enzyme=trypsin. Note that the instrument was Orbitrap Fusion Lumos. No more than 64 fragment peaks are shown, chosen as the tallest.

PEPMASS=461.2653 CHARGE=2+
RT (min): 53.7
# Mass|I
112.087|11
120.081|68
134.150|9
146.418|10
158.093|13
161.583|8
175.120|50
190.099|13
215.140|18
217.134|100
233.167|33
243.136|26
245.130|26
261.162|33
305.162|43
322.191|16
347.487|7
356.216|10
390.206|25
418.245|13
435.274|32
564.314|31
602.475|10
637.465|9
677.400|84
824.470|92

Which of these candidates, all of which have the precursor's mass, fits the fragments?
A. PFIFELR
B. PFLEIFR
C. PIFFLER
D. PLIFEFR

B = PFLEIFR. Matched b and y fragment ions: 5 for A, 7 for B, 3 for C and 3 for D.

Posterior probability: 99%
Peak identities: 175.12 (y(1)+) | 322.19 (y(2)+) | 435.27 (y(3)+) | 564.31 (y(4)+) | 677.40 (y(5)+) | 824.47 (y(6)+) | 245.13 (b(2)+) | 158.09 (y(1)-NH3+) | 305.16 (y(2)-NH3+) | 418.25 (y(3)-NH3+) | 217.13 (a(2)+) | 215.14 (int(LE-CO)) | 233.17 (int(FL-CO)) | 243.14 (int(LE)) | 261.16 (int(FL)) | 390.21 (int(FLE)) | 112.09 (R-NH3 immonium) | 120.08 (F immonium)